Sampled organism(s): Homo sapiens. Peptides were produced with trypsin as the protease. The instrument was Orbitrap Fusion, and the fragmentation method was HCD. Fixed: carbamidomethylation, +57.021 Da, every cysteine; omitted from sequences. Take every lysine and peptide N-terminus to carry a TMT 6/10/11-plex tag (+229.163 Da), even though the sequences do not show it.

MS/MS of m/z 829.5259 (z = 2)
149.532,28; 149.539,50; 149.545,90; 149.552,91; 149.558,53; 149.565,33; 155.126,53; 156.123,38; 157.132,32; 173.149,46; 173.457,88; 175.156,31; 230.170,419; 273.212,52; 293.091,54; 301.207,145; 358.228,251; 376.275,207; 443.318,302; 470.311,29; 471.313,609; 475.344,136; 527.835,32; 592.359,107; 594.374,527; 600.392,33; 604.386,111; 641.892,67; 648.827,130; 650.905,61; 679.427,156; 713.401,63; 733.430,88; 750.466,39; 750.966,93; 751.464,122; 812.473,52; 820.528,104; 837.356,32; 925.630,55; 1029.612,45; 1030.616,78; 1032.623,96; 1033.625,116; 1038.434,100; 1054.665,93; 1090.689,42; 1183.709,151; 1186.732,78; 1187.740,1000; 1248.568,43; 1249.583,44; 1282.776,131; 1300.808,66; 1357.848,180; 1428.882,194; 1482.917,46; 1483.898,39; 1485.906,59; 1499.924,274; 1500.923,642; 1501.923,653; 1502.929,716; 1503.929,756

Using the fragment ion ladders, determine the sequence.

Precursor: m/z 829.5259; charge: 2+; neutral mass: 1657.037 Da.

y series, C-terminal residue first, counted from water plus a proton (19.018):
y1 376.275: +357.257 = K(+229.16)
y2 475.344: +99.069 = V
y3 604.386: +129.042 = E
y4 733.430: +129.044 = E
y5 1090.689: +357.259 = K(+229.16)
y6 1187.740: +97.051 = P
y8 1357.848: +170.108 = tentatively A + V, or G + L/I, order unknown
Final y -> MH+: 300.20 = A with the terminal +229.16

b series, read from the N-terminus, starting from a proton (1.007):
b1 301.207: +300.200 = A with the terminal +229.16
b2 358.228: +57.021 = G
b3 471.313: +113.085 = L/I
b5 925.630: +454.317 = tentatively K(+229.16) + P, order unknown
b6 1054.665: +129.035 = E
b7 1183.709: +129.044 = E
b8 1282.776: +99.067 = V
From the end of the b ladder to the whole peptide (MH+, less water): 357.26 = K(+229.16)

We match the spectrum to AGIPKEEVK, calculated mass 1657.038 Da. The ladders do not distinguish L from I.

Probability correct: 99%
What each peak is:
1187.74	y6+
471.31	b3+
594.37	y6++
230.17	whole tag
443.32	a3+
358.23	b2+
376.28	y1+
1357.85	y8+
679.43	y8++
1183.71	b7+
301.21	b1+
475.34	y2+
1282.78	b8+
604.39	y3+
592.36	b7++
820.53	p-H2O++
1054.67	b6+
733.43	y4+
641.89	b8++
713.40	internal PKEE
925.63	b5+
812.47	internal PKEEV
273.21	a1+
1090.69	y5+
527.84	b6++